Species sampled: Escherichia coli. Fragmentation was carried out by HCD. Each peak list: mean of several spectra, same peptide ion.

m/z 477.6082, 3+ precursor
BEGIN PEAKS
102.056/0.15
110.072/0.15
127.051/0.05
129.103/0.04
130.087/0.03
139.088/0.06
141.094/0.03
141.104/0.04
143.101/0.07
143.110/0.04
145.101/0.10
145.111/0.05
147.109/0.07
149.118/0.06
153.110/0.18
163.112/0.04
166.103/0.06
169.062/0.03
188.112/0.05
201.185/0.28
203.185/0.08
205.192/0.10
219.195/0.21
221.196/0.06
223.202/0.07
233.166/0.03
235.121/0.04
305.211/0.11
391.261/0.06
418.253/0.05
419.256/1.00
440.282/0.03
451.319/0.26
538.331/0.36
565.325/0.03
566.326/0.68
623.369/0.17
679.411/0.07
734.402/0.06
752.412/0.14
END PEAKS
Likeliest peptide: [iTRAQ8plex]-NFIEGDK[iTRAQ8plex] (0.98)
Modified residues: an iTRAQ 8-plex tag on the N-terminus and an iTRAQ 8-plex tag on K7 | Molecular formula: C50[13C]14H103N15[15N]2O19 | Theoretical neutral mass: 1429.8027 Da | Cleavages seen: 5 of 6 | Source protein: Multidrug resistance protein MdtE (mdtE, P37636) | Taxon: Escherichia coli
Annotation: E immonium = 102.056, cleaved tag = 305.211, a1 = 391.261, b1 = 419.256, y1 = 451.319, a2 = 538.331, b2 = 566.326, y3 = 623.369, b3 = 679.411, y4-H2O = 734.402, y4 = 752.412